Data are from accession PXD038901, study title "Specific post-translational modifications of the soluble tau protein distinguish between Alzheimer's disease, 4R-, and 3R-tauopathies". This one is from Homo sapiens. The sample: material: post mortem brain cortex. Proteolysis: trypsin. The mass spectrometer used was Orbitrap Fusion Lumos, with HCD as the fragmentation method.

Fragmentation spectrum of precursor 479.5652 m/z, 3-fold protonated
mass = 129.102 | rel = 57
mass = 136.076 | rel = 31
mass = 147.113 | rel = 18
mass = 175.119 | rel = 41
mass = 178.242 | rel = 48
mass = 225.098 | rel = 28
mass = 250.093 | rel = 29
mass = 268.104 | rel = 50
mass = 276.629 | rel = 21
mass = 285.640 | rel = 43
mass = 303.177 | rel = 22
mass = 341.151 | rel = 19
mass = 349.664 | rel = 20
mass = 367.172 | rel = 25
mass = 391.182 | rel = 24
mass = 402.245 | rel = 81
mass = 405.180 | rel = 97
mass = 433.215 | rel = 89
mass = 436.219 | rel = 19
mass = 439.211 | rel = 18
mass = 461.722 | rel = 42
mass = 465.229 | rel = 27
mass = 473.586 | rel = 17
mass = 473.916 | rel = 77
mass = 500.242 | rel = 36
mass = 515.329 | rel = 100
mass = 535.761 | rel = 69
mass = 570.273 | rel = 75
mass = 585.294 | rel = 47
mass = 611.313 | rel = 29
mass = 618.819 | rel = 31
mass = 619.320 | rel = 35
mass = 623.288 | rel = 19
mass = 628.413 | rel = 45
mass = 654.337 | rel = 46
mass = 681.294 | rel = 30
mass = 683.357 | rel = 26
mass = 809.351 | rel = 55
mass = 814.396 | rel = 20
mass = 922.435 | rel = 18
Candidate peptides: {"(+43.01)-SHVAGQMLHGGGSR": "85%", "something unlisted": "15%"}
Mods: carbamylation on the N-terminus | Chemical formula: C57H93N23O19S | Theoretical neutral mass: 1435.6739 Da | Share of listed intensity explained: 37% | From protein: Carnitine O-acetyltransferase (CRAT, P43155) | Residues: 302-315 | Protein's organism: Homo sapiens | Precursor neutral mass: 1435.674 Da | Order not fixed by the main ion series: G5-Q6, G10-S13
Fragment matches:
mass = 129.102 | rel = 57 | ion = none
mass = 136.076 | rel = 31 | ion = none
mass = 147.113 | rel = 18 | ion = none
mass = 175.119 | rel = 41 | ion = y1+
mass = 178.242 | rel = 48 | ion = none
mass = 225.098 | rel = 28 | ion = none
mass = 250.093 | rel = 29 | ion = b2-H2O+
mass = 268.104 | rel = 50 | ion = b2+
mass = 276.629 | rel = 21 | ion = none
mass = 285.640 | rel = 43 | ion = y6++
mass = 303.177 | rel = 22 | ion = none
mass = 341.151 | rel = 19 | ion = none
mass = 349.664 | rel = 20 | ion = none
mass = 367.172 | rel = 25 | ion = b3+
mass = 391.182 | rel = 24 | ion = none
mass = 402.245 | rel = 81 | ion = none
mass = 405.180 | rel = 97 | ion = none
mass = 433.215 | rel = 89 | ion = y5+
mass = 436.219 | rel = 19 | ion = y13+++
mass = 439.211 | rel = 18 | ion = int MLHG
mass = 461.722 | rel = 42 | ion = none
mass = 465.229 | rel = 27 | ion = none
mass = 473.586 | rel = 17 | ion = none
mass = 473.916 | rel = 77 | ion = none
mass = 500.242 | rel = 36 | ion = y10++
mass = 515.329 | rel = 100 | ion = none
mass = 535.761 | rel = 69 | ion = y11++
mass = 570.273 | rel = 75 | ion = y6+
mass = 585.294 | rel = 47 | ion = y12++
mass = 611.313 | rel = 29 | ion = none
mass = 618.819 | rel = 31 | ion = none
mass = 619.320 | rel = 35 | ion = none
mass = 623.288 | rel = 19 | ion = b6+
mass = 628.413 | rel = 45 | ion = none
mass = 654.337 | rel = 46 | ion = none
mass = 681.294 | rel = 30 | ion = none
mass = 683.357 | rel = 26 | ion = y7+
mass = 809.351 | rel = 55 | ion = none
mass = 814.396 | rel = 20 | ion = y8+
mass = 922.435 | rel = 18 | ion = none